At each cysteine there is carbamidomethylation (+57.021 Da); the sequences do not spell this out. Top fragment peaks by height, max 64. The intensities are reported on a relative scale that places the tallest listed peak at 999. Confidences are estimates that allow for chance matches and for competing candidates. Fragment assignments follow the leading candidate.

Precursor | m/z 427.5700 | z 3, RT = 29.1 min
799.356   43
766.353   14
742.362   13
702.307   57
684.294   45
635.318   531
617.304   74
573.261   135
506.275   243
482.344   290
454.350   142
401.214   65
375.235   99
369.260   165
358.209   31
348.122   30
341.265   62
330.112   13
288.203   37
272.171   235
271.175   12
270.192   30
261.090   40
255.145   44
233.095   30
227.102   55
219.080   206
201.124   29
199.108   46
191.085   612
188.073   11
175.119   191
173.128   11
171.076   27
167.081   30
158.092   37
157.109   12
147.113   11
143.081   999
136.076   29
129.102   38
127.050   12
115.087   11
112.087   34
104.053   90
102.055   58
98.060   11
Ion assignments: 175.12 y1 +R, 272.17 y2 +P, 401.21 y3 +E, 573.26 y5 +GD, 702.31 y6 +E, 799.36 y7 +P, 270.19 b2 +RI, 369.26 b3 +V, 482.34 b4 +L, 157.11 y1-H2O, 158.09 y1-NH3, 255.15 y2-NH3, 684.29 y6-H2O, 341.27 a3, 454.35 a4, 102.06 imm(E), 112.09 imm(R-NH3)
Peptide candidates: {"RIVLPEGDEPR": 0.99}
Elemental formula: C55H93N17O18
Monoisotopic mass: 1279.6884 Da
Error: -0.2 ppm
Cleavages seen: 8 of 10
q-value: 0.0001
Species: Escherichia coli
Likely also present: SMEMSLR [z=2] - 219.08 b2, 288.20 y2, 348.12 b3, 375.24 y3, 506.28 y4, 635.32 y5, 766.35 y6

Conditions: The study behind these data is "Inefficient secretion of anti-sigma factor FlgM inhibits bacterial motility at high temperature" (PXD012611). Species of origin: Escherichia coli. The sample: run type: fraction series; material: cells; pool: peptides of all growth temperatures (37°C and 42°C); extract: high pH reversed-phase peptide fraction. The digestion used trypsin. Analysis was carried out on Q Exactive.